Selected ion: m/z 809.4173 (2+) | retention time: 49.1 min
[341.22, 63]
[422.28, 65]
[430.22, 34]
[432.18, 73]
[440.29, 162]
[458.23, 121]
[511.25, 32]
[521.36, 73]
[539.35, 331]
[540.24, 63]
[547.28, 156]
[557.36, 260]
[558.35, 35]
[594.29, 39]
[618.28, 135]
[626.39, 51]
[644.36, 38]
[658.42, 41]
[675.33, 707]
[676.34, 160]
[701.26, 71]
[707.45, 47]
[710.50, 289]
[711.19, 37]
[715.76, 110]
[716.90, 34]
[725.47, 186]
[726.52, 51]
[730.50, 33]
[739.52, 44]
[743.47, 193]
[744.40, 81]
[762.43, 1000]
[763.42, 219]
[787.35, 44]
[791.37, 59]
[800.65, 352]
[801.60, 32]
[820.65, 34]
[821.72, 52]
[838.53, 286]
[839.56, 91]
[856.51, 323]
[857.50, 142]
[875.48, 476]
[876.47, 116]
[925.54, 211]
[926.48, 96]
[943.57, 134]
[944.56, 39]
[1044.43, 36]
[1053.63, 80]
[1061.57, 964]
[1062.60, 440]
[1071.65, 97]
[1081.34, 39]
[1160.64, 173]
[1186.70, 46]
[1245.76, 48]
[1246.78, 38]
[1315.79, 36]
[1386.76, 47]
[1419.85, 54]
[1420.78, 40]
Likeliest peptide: VVTGTVWISGADEAGR (prob. 0.99)
Mods: none | Theoretical neutral mass: 1616.8158 Da | Neutral mass: 1616.820 Da
Identified fragments: 762.43 = y(8), 1061.57 = y(10), 675.33 = y(7), 875.48 = y(9), 1062.60 = y(10) iso1, 800.65 = prec-H2O 2+, 539.35 = b(6)-H2O, 856.51 = b(8), 710.50 = y(14) 2+, 838.53 = b(8)-H2O, 557.36 = b(6), 763.42 = y(8) iso1, 925.54 = b(9)-H2O, 743.47 = b(7), 725.47 = b(7)-H2O, 1160.64 = y(11), 440.29 = b(5)-H2O, 676.34 = y(7) iso1, 547.28 = y(5), 618.28 = y(6), 943.57 = b(9), 458.23 = b(5), 876.47 = y(9) iso1, 1071.65 = b(11), 926.48 = b(9)-H2O iso1, 839.56 = b(8)-H2O iso1, 1053.63 = b(11)-H2O, 432.18 = y(4), 540.24 = b(6)-H2O iso1, 1419.85 = y(14), 726.52 = b(7)-H2O iso1, 1386.76 = b(14), 1186.70 = b(12), 1420.78 = y(14) iso1, 944.56 = b(9) iso1, 1044.43 = y(10)-NH3, 1315.79 = b(13), 558.35 = b(6) iso1, 430.22 = a(5)

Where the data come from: Origin (species): Cutibacterium granulosum DSM 20700. The proteins had been digested by trypsin. Peptides were fragmented with CID and the spectra were recorded on Orbitrap Fusion Lumos. Fragment masses are of low resolution, good to about 0.5 m/z.